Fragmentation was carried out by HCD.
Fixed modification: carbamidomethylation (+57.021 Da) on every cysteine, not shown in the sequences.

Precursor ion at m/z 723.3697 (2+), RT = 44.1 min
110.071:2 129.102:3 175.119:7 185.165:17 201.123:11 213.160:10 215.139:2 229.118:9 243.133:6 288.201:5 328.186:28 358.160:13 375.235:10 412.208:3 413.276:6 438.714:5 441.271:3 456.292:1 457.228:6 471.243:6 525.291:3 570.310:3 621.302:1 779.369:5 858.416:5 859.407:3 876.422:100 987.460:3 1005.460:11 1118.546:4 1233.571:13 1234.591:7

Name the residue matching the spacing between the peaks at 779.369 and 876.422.
Observed difference: 97.053. Matching residue: proline (P). Residue mass: 97.053.

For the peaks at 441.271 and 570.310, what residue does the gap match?
The gap equals 129.039 and corresponds to glutamate (E), which has a residue mass of 129.043.

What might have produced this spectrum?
{"LVDLEPGTMDSIR": "firm, 99%"}

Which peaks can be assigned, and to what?
175.119 -> y1; 185.165 -> a2; 201.123 -> SI internal; 213.160 -> b2; 215.139 -> LE-28 internal; 229.118 -> DL internal; 243.133 -> LE internal; 288.201 -> y2; 328.186 -> b3; 358.160 -> DLE internal; 375.235 -> y3; 413.276 -> a4; 438.714 -> y8^2; 441.271 -> b4; 457.228 -> VDLE internal; 570.310 -> b5; 621.302 -> y5; 779.369 -> y7; 858.416 -> y8-18; 859.407 -> y8-17; 876.422 -> y8; 987.460 -> y9-18; 1005.460 -> y9; 1118.546 -> y10; 1233.571 -> y11

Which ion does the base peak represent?
It is y8 at m/z 876.422: the last 8 residues (PGTMDSIR), charge 1+.

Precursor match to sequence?
Against the calculated m/z of 723.3689, the error is +1.2 ppm.

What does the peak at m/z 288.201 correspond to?
Ion: y2. m/z: 288.201. Corresponds to the last 2 residues (IR), charge 1+.